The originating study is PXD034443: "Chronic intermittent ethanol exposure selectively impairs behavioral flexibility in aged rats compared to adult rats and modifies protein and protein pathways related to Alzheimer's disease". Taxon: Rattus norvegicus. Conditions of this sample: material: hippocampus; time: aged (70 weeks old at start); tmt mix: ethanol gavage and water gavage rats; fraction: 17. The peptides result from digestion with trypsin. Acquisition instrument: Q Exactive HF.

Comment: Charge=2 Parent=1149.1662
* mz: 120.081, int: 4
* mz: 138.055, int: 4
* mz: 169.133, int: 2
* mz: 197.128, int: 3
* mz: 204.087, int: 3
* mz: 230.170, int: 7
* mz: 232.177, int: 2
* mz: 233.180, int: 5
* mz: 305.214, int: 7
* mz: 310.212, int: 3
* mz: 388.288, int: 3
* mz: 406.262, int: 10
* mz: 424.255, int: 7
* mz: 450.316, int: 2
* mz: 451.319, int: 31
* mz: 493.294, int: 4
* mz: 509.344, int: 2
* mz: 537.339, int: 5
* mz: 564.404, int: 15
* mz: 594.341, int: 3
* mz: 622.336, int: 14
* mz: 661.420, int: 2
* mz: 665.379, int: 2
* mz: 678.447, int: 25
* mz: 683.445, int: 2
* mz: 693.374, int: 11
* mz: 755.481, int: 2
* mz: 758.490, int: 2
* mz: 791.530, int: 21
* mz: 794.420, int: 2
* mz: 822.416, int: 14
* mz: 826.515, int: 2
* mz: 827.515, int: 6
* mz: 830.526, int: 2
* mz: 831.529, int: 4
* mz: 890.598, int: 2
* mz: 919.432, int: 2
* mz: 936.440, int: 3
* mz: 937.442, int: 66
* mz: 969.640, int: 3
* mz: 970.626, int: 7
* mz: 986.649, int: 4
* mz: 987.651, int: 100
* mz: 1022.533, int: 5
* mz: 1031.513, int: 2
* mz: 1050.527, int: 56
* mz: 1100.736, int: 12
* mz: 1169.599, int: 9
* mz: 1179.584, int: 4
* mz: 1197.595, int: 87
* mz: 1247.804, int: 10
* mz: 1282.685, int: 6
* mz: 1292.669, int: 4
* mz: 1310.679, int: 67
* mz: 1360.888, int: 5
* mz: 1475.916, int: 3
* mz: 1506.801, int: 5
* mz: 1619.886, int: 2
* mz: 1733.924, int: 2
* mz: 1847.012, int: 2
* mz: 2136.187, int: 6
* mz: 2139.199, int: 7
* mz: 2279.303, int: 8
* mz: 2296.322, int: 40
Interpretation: (+304.21)-TSEAEDIFIPVLNIK(+304.21)
P(correct): 0.99
Other possibilities: none close
Chemical formula: C93[13C]14H175N19[15N]4O31
Calculated monoisotopic mass: 2296.3175 Da
Share of listed intensity explained: 84%
Bonds covered: 14 of 14
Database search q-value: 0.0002
Order not shown by the fragments: none
Peak labels: 120.081: F immonium, 169.133: internal-PV-CO, 197.128: internal-PV, 305.214: tag ion, 310.212: internal-IPV, 406.262: b1, 424.255: internal-PVLN, 451.319: y1, 493.294: b2, 537.339: internal-PVLNI, 564.404: y2, 594.341: a3, 622.336: b3, 661.420: y3-NH3, 665.379: a4, 678.447: y3, 693.374: b4, 791.530: y4, 794.420: a5, 822.416: b5, 890.598: y5, 919.432: b6-H2O, 937.442: b6, 970.626: y6-NH3, 987.651: y6, 1022.533: a7, 1050.527: b7, 1100.736: y7, 1169.599: a8, 1179.584: b8-H2O, 1197.595: b8, 1247.804: y8, 1282.685: a9, 1292.669: b9-H2O, 1310.679: b9, 1360.888: y9, 1475.916: y10, 1506.801: b11, 1619.886: b12, 1733.924: b13, 1847.012: b14